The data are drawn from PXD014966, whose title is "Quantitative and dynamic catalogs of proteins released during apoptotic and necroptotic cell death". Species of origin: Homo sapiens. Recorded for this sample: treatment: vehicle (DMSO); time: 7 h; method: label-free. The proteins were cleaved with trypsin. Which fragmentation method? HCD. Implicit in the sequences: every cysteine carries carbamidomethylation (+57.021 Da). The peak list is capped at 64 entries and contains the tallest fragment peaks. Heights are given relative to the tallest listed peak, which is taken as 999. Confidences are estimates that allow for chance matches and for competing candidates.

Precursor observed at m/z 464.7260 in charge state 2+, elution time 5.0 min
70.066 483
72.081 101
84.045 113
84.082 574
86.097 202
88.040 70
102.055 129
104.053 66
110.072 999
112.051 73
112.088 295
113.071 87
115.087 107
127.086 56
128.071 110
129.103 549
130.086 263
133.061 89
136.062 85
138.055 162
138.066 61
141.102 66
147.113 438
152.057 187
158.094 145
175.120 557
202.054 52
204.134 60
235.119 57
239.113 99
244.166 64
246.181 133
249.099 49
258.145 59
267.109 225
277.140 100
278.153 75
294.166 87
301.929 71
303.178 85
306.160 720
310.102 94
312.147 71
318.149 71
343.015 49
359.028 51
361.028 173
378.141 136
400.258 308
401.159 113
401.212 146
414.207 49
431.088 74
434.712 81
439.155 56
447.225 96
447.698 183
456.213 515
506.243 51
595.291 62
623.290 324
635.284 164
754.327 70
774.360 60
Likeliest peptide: HREAEMR
Certainty: 0.90
Calculated mass: 927.4345 Da | Mass error: +3.2 ppm | Share of listed intensity explained: 42% | Source protein: Programmed cell death protein 5 (PDCD5, O14737) | Protein's organism: Homo sapiens | Neutral mass: 927.437 Da
Ion assignments: {"84.045": "Imm-E-18", "102.055": "Imm-E", "104.053": "Imm-M", "110.072": "Imm-H", "112.088": "Imm-R-17", "158.094": "y1-17", "175.120": "y1", "239.113": "b4-17(2+)", "277.140": "b2-17", "294.166": "b2", "306.160": "y2", "312.147": "b5(2+)", "318.149": "y5(2+)", "456.213": "parent-17(2+)", "506.243": "y4", "623.290": "b5", "635.284": "y5", "754.327": "b6", "774.360": "y6-17"}